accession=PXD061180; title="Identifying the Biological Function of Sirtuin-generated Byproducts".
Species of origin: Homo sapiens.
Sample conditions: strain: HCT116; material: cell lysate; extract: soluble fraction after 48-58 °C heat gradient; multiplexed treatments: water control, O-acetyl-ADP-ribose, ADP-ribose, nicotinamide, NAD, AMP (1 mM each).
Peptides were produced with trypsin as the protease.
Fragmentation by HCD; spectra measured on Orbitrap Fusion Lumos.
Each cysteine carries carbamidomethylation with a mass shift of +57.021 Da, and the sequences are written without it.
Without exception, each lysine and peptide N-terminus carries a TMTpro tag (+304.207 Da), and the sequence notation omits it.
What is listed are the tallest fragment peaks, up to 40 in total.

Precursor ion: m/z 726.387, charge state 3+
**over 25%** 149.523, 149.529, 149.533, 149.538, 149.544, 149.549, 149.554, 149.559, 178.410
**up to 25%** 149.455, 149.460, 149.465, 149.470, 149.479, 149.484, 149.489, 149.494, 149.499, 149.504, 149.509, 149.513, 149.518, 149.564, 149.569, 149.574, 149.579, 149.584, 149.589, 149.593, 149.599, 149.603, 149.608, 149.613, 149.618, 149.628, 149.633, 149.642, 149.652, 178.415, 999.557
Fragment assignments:
y(9) 999.56
Possible identities:
1. SYTWAQHEQQVGVLAR, 0.60